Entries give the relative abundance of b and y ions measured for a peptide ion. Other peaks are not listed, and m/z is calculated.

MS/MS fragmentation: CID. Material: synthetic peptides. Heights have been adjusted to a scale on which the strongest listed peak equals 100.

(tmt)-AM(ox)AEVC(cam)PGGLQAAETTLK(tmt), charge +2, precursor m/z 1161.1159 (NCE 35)
1414.810(100) <y12>
907.422(46) <b6>
1574.841(46) <y13>
648.322(23) <b4>
691.455(23) <y4>
376.276(15) <y1>
747.391(15) <b5>
820.498(15) <y5>
891.535(15) <y6>
962.572(15) <y7>
1061.496(15) <b8>
1090.631(15) <y8>
1673.909(15) <y14>
489.360(8) <y2>
590.407(8) <y3>
1231.601(8) <b10>
1260.736(8) <y10>
1317.758(8) <y11>
1359.660(8) <b11>
1630.777(8) <b14>

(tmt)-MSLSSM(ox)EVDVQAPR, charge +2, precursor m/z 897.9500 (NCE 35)
570.336(100) <y5>
1225.564(53) <b9>
784.431(10) <y7>
1234.573(10) <y11>
1434.689(10) <y13>
561.327(9) <b3>
648.359(9) <b4>
685.363(9) <y6>
448.243(8) <b2>
361.211(7) <b1>
1011.469(7) <b7>
1452.691(7) <b11>
1110.537(6) <b8>
1523.728(6) <b12>
882.426(5) <b6>
1324.633(5) <b10>
343.209(4) <y3>
471.267(4) <y4>
735.391(4) <b5>
913.474(4) <y8>
1060.509(4) <y9>
1147.541(4) <y10>
1347.657(3) <y12>
272.172(2) <y2>
717.848(2) <y13++>
1620.781(2) <b13>

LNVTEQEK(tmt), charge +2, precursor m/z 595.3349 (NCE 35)
863.467(100) <y5>
633.377(96) <y3>
376.276(64) <y1>
505.318(61) <y2>
762.419(56) <y4>
481.771(35) <y6++>
228.134(31) <b2>
538.793(28) <y7++>
557.293(27) <b5>
814.394(27) <b7>
962.536(24) <y6>
327.203(20) <b3>
685.352(20) <b6>
428.250(17) <b4>
432.237(4) <y5++>
381.713(2) <y4++>

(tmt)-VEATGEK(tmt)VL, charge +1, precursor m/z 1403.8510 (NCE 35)
1272.756(100) <b8>
1173.688(96) <b7>
946.577(22) <y7>
1075.620(22) <y8>
816.430(15) <b6>
588.428(13) <y3>
875.540(12) <y6>
774.492(10) <y5>
630.366(5) <b4>
687.387(5) <b5>
458.281(4) <b2>
717.471(4) <y4>
529.318(3) <b3>

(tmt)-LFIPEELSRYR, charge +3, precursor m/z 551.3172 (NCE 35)
603.407(100) <b3>
412.225(86) <y6++>
490.323(59) <b2>
347.703(53) <y5++>
829.502(44) <b5>
655.349(35) <y10++>
657.885(27) <b9++>
525.272(24) <y8++>
958.545(22) <b6>
739.416(20) <b10++>
338.182(18) <y2>
343.254(17) <b1>
581.315(14) <y4>
175.119(9) <y1>
694.399(7) <y5>
1049.537(7) <y8>
823.442(4) <y6>
291.161(3) <y4++>
494.283(2) <y3>
952.485(2) <y7>
247.645(1) <y3++>
1071.629(1) <b7>
1158.661(1) <b8>